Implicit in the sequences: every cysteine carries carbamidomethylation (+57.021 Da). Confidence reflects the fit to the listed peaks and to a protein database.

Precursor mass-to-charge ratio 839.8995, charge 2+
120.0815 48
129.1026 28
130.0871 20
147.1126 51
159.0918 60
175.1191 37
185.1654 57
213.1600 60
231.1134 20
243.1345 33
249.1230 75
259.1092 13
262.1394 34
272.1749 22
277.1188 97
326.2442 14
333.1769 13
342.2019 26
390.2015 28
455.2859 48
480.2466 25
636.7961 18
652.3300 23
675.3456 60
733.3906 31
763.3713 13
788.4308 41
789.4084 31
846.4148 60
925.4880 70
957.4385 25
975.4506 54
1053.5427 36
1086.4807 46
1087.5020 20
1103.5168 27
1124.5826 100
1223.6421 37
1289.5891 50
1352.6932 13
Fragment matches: {"imm. F": 120.08, "y1-H2O": 129.10, "y1-NH3": 130.09, "y1": 147.11, "imm. W": 159.09, "a2": 249.12, "b2-H2O": 259.11, "y2": 262.14, "b2": 277.12, "y3": 333.18, "b3": 390.20, "y4": 480.25, "y6": 652.33, "y8": 846.41, "y9-H2O": 957.44, "y9": 975.45, "y10-NH3": 1086.48, "y10": 1103.52, "y11": 1289.59}
Putative peptide: EFLWQEGHTAFADK (confident, 99%)
Modified residues: none; Chemical formula: C78H107N19O23; Theoretical neutral mass: 1677.7787 Da; Explained intensity: 50%; Observed mass: 1677.784 Da; Order not fixed by the main ion series: E1-F2, G7-H8, T9-A10

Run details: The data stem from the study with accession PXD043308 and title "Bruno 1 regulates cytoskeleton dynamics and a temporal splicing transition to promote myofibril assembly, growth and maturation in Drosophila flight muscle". The sample under study is from Drosophila melanogaster. Experimental condition: material: flight muscle. The protein sample was treated with trypsin for digestion. Fragment spectra were generated by HCD and measured on Q Exactive HF.